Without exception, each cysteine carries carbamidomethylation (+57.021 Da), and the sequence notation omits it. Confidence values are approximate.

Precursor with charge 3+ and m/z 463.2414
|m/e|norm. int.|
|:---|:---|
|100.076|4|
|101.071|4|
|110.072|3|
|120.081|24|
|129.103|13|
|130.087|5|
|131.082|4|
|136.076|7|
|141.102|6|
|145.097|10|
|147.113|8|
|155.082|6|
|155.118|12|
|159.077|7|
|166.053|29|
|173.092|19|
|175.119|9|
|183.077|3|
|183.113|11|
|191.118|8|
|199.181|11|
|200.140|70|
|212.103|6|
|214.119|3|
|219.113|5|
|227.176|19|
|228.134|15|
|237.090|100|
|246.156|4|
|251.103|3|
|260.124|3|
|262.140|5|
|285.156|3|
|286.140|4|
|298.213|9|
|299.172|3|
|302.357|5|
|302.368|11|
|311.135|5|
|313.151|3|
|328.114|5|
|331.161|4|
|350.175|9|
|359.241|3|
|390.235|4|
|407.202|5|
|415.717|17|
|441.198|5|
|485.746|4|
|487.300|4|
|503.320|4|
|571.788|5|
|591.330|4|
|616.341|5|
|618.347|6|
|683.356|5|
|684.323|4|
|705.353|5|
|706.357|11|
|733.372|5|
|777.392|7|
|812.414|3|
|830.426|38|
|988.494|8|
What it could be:
* NIATGTPDDLKDK (prob. 99%)
Modified residues: none
Monoisotopic mass: 1386.6991 Da
Intensity explained: 37%
Backbone bonds with an ion: 10 of 12
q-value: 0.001
Measured neutral mass: 1386.702 Da
Matched peaks:
ion	m/z
y1-H2O	129.103
y1-NH3	130.087
y1	147.113
a2	200.140
b2	228.134
int. TGT	260.124
y2	262.140
b3	299.172
int. PDD	328.114
int. ATGT	331.161
y3	390.235
y7-NH3^2	407.202
y7^2	415.717
int. PDDL	441.198
y9-H2O^2	485.746
y4	503.320
y11-H2O^2	571.788
y5	618.347
int. PDDLKD	684.323
y6	733.372
y7-H2O	812.414
y7	830.426
y9	988.494

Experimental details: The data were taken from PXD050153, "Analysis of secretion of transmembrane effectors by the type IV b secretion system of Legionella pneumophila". Species: Legionella pneumophila. Digestion: trypsin. For these measurements the instrument was Q Exactive and fragmentation was done by HCD.